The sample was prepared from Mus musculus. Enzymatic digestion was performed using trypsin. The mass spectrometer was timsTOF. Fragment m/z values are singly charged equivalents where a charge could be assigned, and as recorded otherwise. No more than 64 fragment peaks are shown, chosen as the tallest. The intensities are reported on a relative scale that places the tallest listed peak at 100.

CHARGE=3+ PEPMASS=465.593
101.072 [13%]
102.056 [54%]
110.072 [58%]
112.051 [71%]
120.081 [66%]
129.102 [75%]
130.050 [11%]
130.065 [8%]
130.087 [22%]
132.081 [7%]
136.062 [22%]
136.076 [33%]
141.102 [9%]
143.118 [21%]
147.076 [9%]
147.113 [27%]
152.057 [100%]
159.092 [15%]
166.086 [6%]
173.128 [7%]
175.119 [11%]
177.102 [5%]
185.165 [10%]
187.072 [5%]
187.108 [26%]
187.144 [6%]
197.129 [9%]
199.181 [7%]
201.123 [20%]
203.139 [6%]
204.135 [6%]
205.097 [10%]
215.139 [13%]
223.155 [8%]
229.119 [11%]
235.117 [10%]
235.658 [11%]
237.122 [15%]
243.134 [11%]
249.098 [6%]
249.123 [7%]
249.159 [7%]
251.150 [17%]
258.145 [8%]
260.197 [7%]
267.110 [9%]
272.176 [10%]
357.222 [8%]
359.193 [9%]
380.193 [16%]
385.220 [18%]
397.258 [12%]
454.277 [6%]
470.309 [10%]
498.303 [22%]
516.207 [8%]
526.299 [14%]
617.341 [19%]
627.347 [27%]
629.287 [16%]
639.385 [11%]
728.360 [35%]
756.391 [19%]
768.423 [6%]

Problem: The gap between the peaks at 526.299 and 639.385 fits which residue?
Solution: The spacing of 113.086 matches leucine or isoleucine (L/I), whose residue mass is 113.084.

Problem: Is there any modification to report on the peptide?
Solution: No modifications to list.

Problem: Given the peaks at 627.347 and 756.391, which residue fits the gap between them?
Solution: For a gap of 129.044, the match is glutamate (E), with residue mass 129.043.

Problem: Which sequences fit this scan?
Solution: VRELEELEHLK
Estimated confidence: 99%

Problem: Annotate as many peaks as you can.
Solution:
- y1-18, 129.10
- imm H, 110.07
- imm E, 102.06
- y1, 147.11
- b5, 627.35
- b4, 498.30
- y1-17, 130.09
- b6, 756.39
- b3, 385.22
- int LEH, 380.19
- y4, 526.30
- y3, 397.26
- y5, 639.39
- a4, 470.31
- a3, 357.22
- y2, 260.20
- y6, 768.42

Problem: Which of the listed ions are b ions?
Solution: b3, b4, b5 and b6.

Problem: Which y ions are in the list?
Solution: y1, y2, y3, y4, y5 and y6.

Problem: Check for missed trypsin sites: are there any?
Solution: Yes: after R2 (1 in all).